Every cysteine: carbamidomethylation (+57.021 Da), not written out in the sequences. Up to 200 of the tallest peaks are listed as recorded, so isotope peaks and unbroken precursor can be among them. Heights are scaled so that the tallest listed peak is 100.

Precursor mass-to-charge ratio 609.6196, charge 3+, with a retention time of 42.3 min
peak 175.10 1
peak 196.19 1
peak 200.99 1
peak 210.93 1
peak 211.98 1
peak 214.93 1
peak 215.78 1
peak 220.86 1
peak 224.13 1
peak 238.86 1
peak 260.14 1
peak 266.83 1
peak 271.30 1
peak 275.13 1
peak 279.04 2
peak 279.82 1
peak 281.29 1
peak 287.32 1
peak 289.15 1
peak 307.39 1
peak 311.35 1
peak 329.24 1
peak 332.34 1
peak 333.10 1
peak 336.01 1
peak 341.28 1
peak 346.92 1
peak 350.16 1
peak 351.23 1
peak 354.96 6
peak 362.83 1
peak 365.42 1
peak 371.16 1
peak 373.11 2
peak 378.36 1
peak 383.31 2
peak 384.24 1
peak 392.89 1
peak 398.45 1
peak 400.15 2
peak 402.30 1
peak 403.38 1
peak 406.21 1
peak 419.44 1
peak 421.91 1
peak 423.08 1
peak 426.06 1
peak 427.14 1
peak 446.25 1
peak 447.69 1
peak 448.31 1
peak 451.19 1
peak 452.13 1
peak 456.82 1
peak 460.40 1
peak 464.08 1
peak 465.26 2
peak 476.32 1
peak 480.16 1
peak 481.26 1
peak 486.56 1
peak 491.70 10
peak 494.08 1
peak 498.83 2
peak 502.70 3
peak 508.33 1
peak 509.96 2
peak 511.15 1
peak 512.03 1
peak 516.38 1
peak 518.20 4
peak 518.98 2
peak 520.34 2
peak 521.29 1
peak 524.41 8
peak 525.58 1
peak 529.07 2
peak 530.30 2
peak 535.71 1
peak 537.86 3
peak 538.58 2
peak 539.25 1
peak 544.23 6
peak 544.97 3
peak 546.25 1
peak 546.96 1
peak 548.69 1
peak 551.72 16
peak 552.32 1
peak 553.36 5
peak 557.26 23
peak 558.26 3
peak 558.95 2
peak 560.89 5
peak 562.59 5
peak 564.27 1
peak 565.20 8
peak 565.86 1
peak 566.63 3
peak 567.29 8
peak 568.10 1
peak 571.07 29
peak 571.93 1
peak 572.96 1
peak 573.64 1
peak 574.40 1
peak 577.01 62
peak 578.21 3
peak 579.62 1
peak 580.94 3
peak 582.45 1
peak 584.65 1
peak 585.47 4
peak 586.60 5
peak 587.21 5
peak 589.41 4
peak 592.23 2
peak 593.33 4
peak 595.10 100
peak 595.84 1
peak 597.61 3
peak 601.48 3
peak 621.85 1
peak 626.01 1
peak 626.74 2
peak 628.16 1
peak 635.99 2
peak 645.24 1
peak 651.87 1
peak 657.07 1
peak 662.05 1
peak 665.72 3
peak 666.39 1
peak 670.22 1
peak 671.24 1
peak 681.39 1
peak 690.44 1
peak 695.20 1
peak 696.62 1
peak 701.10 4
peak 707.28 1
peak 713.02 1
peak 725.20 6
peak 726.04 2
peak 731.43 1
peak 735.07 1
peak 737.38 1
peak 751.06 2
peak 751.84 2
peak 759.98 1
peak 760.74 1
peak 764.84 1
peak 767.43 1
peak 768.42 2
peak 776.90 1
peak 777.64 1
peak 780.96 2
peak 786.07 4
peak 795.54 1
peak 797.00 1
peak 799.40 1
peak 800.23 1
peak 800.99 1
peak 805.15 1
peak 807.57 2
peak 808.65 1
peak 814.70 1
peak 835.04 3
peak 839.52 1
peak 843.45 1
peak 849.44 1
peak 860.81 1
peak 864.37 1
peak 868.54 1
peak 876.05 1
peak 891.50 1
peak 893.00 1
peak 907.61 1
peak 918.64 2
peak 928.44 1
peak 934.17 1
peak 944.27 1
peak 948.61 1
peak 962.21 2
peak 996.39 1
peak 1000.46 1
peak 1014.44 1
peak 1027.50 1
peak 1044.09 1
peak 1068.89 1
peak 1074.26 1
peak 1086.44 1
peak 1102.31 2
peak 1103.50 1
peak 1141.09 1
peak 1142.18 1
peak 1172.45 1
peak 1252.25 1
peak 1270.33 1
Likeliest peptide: ASS(+79.97)TAKVPAS(+79.97)PLPGLDR
How sure: favoured
Could also be: AS(+79.97)STAKVPAS(+79.97)PLPGLDR - outside chance; ASST(+79.97)AKVPAS(+79.97)PLPGLDR - outside chance
The doubt is over which residue is modified.
From protein: Serine/threonine-protein kinase MARK2 (Mark2, Q05512) | Protein positions: 444-460 | Protein's organism: Mus musculus
Assigned peaks, taking the likeliest candidate: 502.70 y10-H3PO4²⁺, 524.41 y15-H3PO4³⁺, 530.30 b11-H3PO4²⁺, 551.72 y10²⁺, 557.26 y5, 558.26 y5+i, 571.07 b11-NH3²⁺, 577.01 parent-H3PO4³⁺, 601.48 y11²⁺, 701.10 y13²⁺, 725.20 b7, 726.04 b7+i, 786.07 y15-H3PO4²⁺, 835.04 y15²⁺

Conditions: The sample is from Mus musculus. Experimental condition: run type: fraction series; material: testis; extract: phosphopeptides, SCX-IMAC enrichment; fraction: 4. The protease here was trypsin. Instrument: LTQ Orbitrap (fragmentation by CID). Low-resolution MS/MS; allow 0.5 m/z on fragment masses.